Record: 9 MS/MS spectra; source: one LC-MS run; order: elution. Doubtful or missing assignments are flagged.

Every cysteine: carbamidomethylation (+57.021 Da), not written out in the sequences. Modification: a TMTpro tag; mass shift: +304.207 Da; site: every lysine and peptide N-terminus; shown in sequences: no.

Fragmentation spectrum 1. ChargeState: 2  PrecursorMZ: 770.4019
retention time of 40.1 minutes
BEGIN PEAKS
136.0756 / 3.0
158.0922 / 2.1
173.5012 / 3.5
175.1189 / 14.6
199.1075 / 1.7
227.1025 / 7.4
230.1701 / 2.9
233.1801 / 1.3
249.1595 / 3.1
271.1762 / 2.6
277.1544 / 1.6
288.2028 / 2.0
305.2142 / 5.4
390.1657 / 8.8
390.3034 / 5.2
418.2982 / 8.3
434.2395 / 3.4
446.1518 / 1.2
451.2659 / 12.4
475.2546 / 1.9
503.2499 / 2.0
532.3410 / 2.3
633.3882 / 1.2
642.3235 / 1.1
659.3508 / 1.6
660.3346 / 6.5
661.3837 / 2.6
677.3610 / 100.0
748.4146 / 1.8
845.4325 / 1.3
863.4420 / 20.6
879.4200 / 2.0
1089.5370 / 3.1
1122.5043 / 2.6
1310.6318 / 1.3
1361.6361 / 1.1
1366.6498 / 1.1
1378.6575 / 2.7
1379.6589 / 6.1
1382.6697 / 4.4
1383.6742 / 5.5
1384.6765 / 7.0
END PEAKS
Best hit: INESDPEYLR, 0.99
Marked peaks: y5 (677.3610), b5 (863.4420), y1 (175.1189), y3 (451.2659), int. PEY (390.1657), b1 (418.2982), int. PE (227.1025), y5-NH3 (660.3346), tag ion (305.2142), a1 (390.3034), y3-NH3 (434.2395), int. YL-CO (249.1595), b7 (1089.5370), imm Y (136.0756), y2-NH3 (271.1762), y9 (1122.5043), b3 (661.3837), b2 (532.3410), y1-NH3 (158.0922), y7 (879.4200), int. PEYL (503.2499), y2 (288.2028), b4 (748.4146), int. PE-CO (199.1075), int. YL (277.1544), y5-H2O (659.3508), b5-H2O (845.4325), a3 (633.3882), int. NESD (446.1518)

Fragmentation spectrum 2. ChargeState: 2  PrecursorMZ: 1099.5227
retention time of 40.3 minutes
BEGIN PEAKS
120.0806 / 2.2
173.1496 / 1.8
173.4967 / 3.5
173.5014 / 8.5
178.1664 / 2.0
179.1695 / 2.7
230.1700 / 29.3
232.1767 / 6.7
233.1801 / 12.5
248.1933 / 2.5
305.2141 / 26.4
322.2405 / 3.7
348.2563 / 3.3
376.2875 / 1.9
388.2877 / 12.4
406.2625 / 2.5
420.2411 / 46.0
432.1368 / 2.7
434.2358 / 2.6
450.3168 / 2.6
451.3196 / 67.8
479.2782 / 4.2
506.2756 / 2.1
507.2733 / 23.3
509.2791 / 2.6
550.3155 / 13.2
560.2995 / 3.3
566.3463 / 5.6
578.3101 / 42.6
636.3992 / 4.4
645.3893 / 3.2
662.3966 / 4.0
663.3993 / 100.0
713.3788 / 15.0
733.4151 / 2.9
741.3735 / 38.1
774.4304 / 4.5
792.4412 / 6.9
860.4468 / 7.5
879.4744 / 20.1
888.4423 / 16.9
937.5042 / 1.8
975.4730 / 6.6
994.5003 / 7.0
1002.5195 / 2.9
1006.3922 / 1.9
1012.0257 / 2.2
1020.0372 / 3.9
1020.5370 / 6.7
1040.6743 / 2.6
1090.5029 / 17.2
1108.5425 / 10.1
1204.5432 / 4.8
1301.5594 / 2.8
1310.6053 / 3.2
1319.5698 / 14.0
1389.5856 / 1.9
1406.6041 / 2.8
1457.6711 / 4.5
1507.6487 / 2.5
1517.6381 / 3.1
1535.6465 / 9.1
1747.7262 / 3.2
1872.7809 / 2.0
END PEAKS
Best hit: DSAYFSDNDSEPDK, 0.99
Marked peaks: y3 (663.3993), y1 (451.3196), b1 (420.2411), b3 (578.3101), b4 (741.3735), tag ion (305.2141), b2 (507.2733), y5 (879.4744), b7 (1090.5029), b5 (888.4423), a4 (713.3788), b9 (1319.5698), a3 (550.3155), y7 (1108.5425), b11 (1535.6465), a5 (860.4468), y6 (994.5003), y4 (792.4412), b6 (975.4730), y2 (566.3463), b8 (1204.5432), y10 (1457.6711), y4-H2O (774.4304), a2 (479.2782), b3-H2O (560.2995), y3-H2O (645.3893), y9 (1310.6053), b13 (1747.7262), b11-H2O (1517.6381), b10 (1406.6041), b9-H2O (1301.5594), int. SDND (432.1368), a11 (1507.6487), imm F (120.0806), b10-NH3 (1389.5856)

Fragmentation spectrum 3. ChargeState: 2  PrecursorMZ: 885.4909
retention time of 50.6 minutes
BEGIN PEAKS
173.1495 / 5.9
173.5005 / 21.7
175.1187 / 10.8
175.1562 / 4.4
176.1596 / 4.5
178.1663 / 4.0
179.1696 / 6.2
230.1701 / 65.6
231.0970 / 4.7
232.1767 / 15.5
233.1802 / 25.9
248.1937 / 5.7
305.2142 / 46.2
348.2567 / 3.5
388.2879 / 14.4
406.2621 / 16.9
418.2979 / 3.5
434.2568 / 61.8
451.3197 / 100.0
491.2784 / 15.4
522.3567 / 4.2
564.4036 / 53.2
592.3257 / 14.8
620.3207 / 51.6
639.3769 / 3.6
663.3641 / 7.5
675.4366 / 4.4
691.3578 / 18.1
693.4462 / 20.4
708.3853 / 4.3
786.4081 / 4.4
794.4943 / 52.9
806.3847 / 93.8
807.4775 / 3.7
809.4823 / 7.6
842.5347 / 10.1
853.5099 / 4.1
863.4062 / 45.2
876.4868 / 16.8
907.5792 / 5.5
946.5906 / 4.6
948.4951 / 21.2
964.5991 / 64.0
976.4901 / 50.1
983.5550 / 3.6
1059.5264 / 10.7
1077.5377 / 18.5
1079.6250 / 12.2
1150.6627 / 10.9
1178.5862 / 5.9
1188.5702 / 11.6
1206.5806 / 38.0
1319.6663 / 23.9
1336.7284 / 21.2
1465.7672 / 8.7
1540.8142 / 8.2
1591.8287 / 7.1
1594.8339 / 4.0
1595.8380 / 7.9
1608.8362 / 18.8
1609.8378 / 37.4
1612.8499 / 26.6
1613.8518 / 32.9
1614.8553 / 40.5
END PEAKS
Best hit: EGEADGITELK, 0.99
Marked peaks: y1 (451.3197), b5 (806.3847), y6 (964.5991), b1 (434.2568), y2 (564.4036), y4 (794.4943), b3 (620.3207), b7 (976.4901), tag ion (305.2142), b6 (863.4062), b9 (1206.5806), b10 (1319.6663), y10 (1336.7284), a7 (948.4951), y3 (693.4462), b8 (1077.5377), b4 (691.3578), a1 (406.2621), prec-H2O++ (876.4868), b2 (491.2784), a3 (592.3257), y7 (1079.6250), b9-H2O (1188.5702), y8 (1150.6627), b8-H2O (1059.5264), a4 (663.3641), a9 (1178.5862), y5 (907.5792), int. TE (231.0970), y6-H2O (946.5906), y3-H2O (675.4366)

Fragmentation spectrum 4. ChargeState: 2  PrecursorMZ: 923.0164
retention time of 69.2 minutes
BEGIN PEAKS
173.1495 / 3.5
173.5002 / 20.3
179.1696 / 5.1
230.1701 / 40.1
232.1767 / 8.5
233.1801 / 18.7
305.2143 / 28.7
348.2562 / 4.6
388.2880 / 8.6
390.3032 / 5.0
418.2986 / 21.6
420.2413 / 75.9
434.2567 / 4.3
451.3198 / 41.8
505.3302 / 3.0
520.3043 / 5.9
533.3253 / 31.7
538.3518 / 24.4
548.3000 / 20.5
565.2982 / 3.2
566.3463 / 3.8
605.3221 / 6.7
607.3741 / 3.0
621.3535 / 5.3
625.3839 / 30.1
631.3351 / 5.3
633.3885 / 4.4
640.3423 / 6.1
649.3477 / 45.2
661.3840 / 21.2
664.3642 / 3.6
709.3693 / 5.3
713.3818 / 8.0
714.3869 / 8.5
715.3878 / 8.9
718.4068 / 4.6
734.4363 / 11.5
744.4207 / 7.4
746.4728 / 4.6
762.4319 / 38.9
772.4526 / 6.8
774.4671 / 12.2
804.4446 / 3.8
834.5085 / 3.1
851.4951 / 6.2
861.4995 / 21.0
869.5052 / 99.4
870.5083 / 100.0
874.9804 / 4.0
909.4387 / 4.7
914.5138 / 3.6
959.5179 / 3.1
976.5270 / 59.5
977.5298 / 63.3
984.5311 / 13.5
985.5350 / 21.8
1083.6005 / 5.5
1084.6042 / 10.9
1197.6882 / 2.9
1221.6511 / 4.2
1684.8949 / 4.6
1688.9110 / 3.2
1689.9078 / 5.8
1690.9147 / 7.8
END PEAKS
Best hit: DQTIVDPFSSK, 0.99
Marked peaks: y5 isotope (870.5083), y5 (869.5052), b1 (420.2413), b6 isotope (977.5298), b6 (976.5270), b3 (649.3477), y1 (451.3198), b4 (762.4319), y3 (625.3839), tag ion (305.2143), y2 (538.3518), b5 (861.4995), b2 (548.3000), y6 (984.5311), a4 (734.4363), b4-H2O (744.4207), y4 (772.4526), y5-H2O (851.4951), a2 (520.3043), y7 (1083.6005), a3 (621.3535), b3-H2O (631.3351), y3-H2O (607.3741)

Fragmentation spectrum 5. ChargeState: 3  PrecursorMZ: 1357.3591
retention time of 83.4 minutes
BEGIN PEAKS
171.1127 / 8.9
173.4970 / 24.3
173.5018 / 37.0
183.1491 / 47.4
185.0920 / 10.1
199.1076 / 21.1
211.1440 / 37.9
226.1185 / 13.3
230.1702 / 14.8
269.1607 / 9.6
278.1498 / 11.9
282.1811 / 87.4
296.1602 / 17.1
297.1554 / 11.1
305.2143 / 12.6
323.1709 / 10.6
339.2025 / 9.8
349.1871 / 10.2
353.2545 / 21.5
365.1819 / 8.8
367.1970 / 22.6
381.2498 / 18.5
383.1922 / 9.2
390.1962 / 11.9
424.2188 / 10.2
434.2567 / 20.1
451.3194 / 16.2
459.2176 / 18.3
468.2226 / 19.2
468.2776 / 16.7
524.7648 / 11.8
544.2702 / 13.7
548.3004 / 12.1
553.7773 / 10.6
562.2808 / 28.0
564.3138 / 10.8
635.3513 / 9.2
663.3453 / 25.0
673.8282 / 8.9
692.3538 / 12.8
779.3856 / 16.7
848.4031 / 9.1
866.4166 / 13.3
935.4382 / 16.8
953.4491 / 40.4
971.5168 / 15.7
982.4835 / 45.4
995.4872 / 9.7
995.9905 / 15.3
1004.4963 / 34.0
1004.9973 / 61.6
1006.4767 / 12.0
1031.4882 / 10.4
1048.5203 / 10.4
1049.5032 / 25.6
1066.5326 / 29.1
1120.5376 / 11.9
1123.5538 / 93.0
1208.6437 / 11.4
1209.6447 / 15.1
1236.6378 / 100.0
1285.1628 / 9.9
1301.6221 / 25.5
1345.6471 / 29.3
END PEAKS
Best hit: ENSGSSSIGIPIAVPTPSPPTAGPAAPGAAPGSQYGTM(ox)TR, 0.60; anything else, 0.40
Marked peaks: b10 (1236.6378), b9 (1123.5538), int. PIA (282.1811), b7 (953.4491), y14-CH4SO (1345.6471), b8 (1066.5326), b8-NH3 (1049.5032), int. PPTA (367.1970), b1 (434.2567), int. IGIP (381.2498), int. PTP (296.1602), b7-H2O (935.4382), b5 (779.3856), a10 isotope (1209.6447), int. AGP (226.1185), b6 (866.4166), b4 (692.3538), tag ion (305.2143), b2 (548.3004), y11-CH4SO (1120.5376), int. PTP-H2O (278.1498), a10 (1208.6437), int. AGPA (297.1554), b8-H2O (1048.5203), int. PPTAG (424.2188), int. PTPS (383.1922), b6-H2O (848.4031)

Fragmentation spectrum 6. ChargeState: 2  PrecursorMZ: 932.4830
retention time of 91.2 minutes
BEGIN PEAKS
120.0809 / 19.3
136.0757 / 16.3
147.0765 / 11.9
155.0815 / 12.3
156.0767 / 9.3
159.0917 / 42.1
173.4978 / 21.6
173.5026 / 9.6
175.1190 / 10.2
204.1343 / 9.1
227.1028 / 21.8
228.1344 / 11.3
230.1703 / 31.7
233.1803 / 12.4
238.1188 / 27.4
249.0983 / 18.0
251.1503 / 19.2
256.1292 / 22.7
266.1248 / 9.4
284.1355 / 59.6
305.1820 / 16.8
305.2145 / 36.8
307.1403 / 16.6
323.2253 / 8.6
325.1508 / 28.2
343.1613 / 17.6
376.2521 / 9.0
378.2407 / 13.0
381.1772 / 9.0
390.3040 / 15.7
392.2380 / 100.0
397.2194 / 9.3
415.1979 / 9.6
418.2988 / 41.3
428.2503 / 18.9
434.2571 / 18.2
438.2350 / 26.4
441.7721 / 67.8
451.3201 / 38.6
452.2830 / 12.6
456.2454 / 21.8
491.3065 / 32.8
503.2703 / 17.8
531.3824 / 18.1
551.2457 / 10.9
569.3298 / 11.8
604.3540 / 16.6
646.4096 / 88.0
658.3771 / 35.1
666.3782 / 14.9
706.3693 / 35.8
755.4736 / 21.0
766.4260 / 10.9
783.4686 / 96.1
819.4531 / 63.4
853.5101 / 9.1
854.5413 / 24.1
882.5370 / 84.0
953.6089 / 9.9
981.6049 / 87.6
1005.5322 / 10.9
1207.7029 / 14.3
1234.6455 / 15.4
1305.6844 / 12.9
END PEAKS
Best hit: ESGQLWLDAYLHQ, 0.99
Marked peaks: b5 (819.4531), y2 (284.1355), imm W (159.0917), tag ion (305.2145), b4 (706.3693), b1 (434.2571), imm Y (136.0757), y1 (147.0765), b6 (1005.5322), y2-H2O (266.1248), y3 (397.2194)

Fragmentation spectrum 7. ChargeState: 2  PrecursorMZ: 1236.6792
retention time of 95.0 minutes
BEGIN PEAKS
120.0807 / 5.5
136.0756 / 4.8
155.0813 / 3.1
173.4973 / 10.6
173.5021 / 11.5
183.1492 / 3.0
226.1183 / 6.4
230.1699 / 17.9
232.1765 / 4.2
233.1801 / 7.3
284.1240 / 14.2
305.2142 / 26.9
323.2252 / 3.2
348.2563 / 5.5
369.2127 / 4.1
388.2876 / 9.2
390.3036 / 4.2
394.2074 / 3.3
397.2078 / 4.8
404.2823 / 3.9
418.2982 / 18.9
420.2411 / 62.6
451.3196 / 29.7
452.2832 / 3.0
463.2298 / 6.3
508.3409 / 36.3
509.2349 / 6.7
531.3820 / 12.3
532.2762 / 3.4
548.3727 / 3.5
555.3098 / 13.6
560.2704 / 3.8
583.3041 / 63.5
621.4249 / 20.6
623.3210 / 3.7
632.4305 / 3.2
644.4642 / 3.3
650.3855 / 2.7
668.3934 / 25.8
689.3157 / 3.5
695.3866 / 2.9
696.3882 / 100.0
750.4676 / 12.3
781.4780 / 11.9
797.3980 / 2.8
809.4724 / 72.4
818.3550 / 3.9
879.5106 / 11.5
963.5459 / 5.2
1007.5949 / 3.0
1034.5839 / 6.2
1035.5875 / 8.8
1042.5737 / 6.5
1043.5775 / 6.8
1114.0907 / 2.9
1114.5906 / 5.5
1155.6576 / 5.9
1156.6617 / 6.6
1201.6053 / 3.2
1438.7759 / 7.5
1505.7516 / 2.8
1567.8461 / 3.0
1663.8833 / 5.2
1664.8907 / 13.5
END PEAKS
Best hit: DYLLPGAPADLYEELGK, 0.99
Marked peaks: b3 (696.3882), b4 (809.4724), b2 (583.3041), b1 (420.2411), y2 (508.3409), y1 (451.3196), tag ion (305.2142), a3 (668.3934), y3 (621.4249), int. PAD (284.1240), a2 (555.3098), y4 (750.4676), a4 (781.4780), y5 (879.5106), y10 (1438.7759), y6 isotope (1043.5775), int. PGAPAD (509.2349), y7 isotope (1156.6617), y6 (1042.5737), int. PGA (226.1183), b7 (1034.5839), y7 (1155.6576), y13 (1663.8833), b6 (963.5459), imm Y (136.0756), int. PADL (397.2078), int. PADLY (560.2704), int. PADLYE (689.3157), int. PGAPA (394.2074), int. PG (155.0813)

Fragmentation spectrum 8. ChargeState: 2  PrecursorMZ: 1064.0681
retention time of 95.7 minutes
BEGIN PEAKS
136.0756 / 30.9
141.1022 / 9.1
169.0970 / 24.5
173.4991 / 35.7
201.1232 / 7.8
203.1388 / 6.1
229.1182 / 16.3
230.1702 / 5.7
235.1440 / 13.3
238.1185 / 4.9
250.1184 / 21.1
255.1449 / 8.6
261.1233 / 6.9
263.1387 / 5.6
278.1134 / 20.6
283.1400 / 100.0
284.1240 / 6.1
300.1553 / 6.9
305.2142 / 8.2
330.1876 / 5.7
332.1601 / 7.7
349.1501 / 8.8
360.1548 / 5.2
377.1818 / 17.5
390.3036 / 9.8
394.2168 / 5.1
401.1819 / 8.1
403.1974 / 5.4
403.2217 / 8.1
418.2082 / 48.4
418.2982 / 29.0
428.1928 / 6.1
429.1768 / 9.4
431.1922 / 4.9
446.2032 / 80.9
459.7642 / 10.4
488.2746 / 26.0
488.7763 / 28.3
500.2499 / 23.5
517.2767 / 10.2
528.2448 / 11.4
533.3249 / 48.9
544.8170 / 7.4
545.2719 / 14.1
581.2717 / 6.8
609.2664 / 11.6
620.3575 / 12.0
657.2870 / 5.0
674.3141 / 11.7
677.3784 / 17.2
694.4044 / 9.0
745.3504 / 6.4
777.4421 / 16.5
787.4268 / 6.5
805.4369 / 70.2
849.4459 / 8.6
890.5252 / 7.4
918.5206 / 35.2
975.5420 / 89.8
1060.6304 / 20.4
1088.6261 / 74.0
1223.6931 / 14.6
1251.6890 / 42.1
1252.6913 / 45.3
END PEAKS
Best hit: LDSGQLGLYPANYVEAI, 0.99
Marked peaks: int. PAN (283.1400), b7 (975.5420), int. YPAN (446.2032), b8 (1088.6261), b5 (805.4369), b2 (533.3249), b9 isotope (1252.6913), b9 (1251.6890), b6 (918.5206), imm Y (136.0756), b1 (418.2982), a8 (1060.6304), int. NYV (377.1818), b4 (677.3784), a5 (777.4421), a9 (1223.6931), int. PANYV (545.2719), b3 (620.3575), int. PANYVE (674.3141), a1 (390.3036), int. ANY (349.1501), tag ion (305.2142), int. YPA (332.1601), a6 (890.5252), int. VEA (300.1553), b5-H2O (787.4268), y2 (203.1388)

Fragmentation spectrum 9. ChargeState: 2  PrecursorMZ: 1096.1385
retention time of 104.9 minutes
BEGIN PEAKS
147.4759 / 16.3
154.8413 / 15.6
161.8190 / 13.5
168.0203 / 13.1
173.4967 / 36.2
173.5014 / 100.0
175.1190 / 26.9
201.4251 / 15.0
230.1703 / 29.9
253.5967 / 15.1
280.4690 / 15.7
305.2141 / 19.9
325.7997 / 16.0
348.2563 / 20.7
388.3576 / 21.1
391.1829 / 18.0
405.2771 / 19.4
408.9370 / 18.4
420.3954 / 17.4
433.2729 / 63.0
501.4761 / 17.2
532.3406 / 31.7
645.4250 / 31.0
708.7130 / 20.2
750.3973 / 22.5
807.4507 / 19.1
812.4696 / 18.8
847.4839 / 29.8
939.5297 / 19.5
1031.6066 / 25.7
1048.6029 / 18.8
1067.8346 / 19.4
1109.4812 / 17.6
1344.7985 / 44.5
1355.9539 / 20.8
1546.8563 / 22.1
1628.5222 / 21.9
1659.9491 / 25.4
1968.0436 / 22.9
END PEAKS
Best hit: QVLSDLAIQIYQQLVR, 0.90
Marked peaks: b1 (433.2729), y11 (1344.7985), b2 (532.3406), b3 (645.4250), b5 (847.4839), y1 (175.1190), b7 (1031.6066), y14 (1659.9491), y13 (1546.8563), tag ion (305.2141), a1 (405.2771)

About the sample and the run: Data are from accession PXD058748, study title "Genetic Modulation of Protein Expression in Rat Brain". Organism: Rattus norvegicus. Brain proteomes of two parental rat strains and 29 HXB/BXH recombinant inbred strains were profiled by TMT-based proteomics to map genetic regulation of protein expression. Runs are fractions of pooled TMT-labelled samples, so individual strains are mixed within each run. Sample conditions: material: whole brain. Digestion enzyme: trypsin. Fragmentation: HCD; instrument: Orbitrap Fusion.